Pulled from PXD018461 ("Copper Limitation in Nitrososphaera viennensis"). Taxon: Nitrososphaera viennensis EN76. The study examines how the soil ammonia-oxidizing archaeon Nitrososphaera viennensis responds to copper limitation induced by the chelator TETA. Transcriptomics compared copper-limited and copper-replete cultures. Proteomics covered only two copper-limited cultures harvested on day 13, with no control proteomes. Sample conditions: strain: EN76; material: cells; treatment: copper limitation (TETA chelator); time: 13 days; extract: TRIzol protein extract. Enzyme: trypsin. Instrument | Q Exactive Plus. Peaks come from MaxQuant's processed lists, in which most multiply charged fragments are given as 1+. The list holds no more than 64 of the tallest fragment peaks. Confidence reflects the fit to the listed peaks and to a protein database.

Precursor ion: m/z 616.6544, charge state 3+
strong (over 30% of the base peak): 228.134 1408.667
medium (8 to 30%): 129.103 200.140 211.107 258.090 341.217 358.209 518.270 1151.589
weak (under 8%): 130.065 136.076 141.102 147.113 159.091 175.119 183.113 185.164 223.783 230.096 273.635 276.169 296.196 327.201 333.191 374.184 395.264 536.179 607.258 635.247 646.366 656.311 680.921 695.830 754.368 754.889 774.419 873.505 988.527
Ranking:
1) INIVPC(cam)YDVQKGQWK, probability 0.99
Elemental formula: C84H130N22O23S | Monoisotopic mass: 1846.9400 Da | Precursor mass error: +0.7 ppm | Intensity explained: 89% | Bond coverage: 12 of 14 | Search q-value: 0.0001 | From protein: CCA-adding enzyme (cca, A0A060HNR9) | Stretches of unproven order: I1-N2, G12-Q13
Peaks accounted for: {"147.113": "y1", "333.191": "y2", "518.270": "y4", "646.366": "y5", "774.419": "y6", "873.505": "y7", "988.527": "y8", "1151.589": "y9", "656.311": "y10^2+", "1408.667": "y11", "754.368": "y12^2+", "228.134": "b2", "341.217": "b3", "129.103": "y1-H2O", "695.830": "y11-H2O^2+", "211.107": "b2-NH3", "200.140": "a2", "230.096": "int PC(cam)-CO", "258.090": "int PC(cam)", "327.201": "int NIV", "536.179": "int PC(cam)YD", "635.247": "int PC(cam)YDV", "136.076": "Imm-Y", "159.091": "Imm-W"}